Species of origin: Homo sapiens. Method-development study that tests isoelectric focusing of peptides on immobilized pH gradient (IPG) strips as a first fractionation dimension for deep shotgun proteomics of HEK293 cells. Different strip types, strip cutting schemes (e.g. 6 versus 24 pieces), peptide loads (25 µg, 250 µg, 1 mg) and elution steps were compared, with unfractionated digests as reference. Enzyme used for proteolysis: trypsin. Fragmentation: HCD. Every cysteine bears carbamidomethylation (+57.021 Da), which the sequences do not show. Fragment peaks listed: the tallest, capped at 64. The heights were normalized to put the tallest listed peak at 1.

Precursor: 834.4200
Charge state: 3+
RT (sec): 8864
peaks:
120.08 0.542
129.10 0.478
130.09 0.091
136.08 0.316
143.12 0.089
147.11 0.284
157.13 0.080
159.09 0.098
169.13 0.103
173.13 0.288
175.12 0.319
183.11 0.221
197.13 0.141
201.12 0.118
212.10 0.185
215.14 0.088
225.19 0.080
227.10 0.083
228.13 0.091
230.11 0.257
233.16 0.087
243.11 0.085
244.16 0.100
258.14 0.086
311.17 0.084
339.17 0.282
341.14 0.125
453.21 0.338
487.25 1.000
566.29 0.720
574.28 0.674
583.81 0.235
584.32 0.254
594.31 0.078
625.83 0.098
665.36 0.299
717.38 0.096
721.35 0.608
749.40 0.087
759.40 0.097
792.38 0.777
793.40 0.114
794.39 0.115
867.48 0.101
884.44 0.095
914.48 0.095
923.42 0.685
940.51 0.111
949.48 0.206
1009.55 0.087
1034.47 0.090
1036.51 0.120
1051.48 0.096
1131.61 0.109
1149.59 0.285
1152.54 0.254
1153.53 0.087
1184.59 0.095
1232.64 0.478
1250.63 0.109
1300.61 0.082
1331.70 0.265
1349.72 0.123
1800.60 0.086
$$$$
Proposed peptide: (pyro)-QVQNLVFHSLTVTQMAFSPNEK
Certainty: 99%
Molecular formula: C112H173N29O34S; Mass error: -1.5 ppm; Cleavages seen: 16 of 21; Observed mass: 2500.238 Da
Ions assigned: 120.08: imm. F; 129.10: y1-H2O; 130.09: y1-NH3; 147.11: y1; 173.13: internal SL-CO; 183.11: a2; 197.13: internal LT-H2O; 201.12: internal SL; 212.10: internal PN; 215.14: internal LT; 228.13: internal VQ; 230.11: internal TQ; 243.11: internal QN; 258.14: y2-H2O; 311.17: a3; 339.17: b3; 341.14: internal PNE; 453.21: b4; 487.25: y4; 566.29: b5; 574.28: y5; 625.83: b11 2+; 665.36: b6; 717.38: b13-NH3 2+; 721.35: y6; 792.38: y7; 923.42: y8; 949.48: b8; 1034.47: y9-NH3; 1036.51: b9; 1051.48: y9; 1131.61: b10-H2O; 1149.59: b10; 1152.54: y10; 1232.64: b11-H2O; 1250.63: b11; 1331.70: b12-H2O; 1349.72: b12